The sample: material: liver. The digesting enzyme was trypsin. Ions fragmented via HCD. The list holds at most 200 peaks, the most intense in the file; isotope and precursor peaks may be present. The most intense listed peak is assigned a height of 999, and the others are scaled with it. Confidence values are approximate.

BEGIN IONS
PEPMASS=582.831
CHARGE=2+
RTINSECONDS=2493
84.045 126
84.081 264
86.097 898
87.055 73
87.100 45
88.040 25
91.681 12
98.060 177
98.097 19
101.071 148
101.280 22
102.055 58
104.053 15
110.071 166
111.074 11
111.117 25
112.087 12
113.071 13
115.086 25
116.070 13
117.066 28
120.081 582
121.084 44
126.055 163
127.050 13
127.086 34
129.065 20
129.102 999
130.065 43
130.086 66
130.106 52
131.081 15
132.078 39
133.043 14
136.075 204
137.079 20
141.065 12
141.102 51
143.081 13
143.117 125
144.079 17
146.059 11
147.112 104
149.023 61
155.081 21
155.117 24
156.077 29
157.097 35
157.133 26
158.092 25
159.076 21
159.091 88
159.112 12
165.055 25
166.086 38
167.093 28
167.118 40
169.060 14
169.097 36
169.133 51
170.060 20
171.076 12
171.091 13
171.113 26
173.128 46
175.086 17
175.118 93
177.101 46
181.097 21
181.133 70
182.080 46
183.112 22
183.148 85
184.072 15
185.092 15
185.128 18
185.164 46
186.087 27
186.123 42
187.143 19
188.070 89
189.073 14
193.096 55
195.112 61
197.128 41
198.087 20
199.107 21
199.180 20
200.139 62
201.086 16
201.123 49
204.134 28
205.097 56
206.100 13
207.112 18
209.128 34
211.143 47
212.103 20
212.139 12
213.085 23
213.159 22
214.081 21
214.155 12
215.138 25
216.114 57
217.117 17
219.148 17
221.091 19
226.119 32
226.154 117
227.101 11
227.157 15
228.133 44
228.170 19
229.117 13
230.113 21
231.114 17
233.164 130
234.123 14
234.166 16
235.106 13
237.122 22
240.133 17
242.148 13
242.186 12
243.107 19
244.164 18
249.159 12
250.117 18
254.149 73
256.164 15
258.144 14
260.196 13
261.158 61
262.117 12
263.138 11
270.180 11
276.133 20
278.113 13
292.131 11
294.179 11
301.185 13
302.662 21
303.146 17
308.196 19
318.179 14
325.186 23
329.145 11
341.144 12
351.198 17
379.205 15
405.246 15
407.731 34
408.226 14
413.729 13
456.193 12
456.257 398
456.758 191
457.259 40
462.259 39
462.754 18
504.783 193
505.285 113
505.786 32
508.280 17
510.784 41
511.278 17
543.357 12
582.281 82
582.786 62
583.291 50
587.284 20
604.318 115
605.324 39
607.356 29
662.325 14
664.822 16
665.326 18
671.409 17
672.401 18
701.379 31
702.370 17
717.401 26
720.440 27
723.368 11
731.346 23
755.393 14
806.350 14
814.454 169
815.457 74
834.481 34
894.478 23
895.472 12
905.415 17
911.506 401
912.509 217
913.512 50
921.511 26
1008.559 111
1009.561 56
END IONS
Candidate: [Carbamidomethyl]-VPPPLPQFGR, 65%
Neutral mass: 1163.647 Da
Explained peaks: 84.05 immonium Q-NH3, 86.10 immonium L/I, 87.10 immonium L/I isotope, 101.07 immonium Q, 112.09 immonium R-NH3, 120.08 immonium F, 121.08 immonium F isotope, 129.10 a1, 130.11 a1 isotope, 157.10 b1, 158.09 y1-NH3, 167.12 internal PP-CO, 175.12 y1, 177.10 internal FG-CO, 183.15 internal PL-CO, 195.11 internal PP, 205.10 internal FG, 206.10 internal FG isotope, 211.14 internal PL, 226.12 internal PQ, 226.15 a2, 227.16 a2 isotope, 254.15 b2, 276.13 internal QF, 302.66 y5++, 308.20 internal PPL, 351.20 b3, 379.21 y3, 405.25 internal PPPL, 407.73 y7++, 456.26 y8++, 456.76 y8++ isotope, 457.26 y8++ 2nd isotope, 504.78 y9++, 505.29 y9++ isotope, 505.79 y9++ 2nd isotope, 604.32 y5, 605.32 y5 isotope, 717.40 y6, 814.45 y7, 815.46 y7 isotope, 894.48 y8-NH3, 911.51 y8, 912.51 y8 isotope, 913.51 y8 2nd isotope, 1008.56 y9, 1009.56 y9 isotope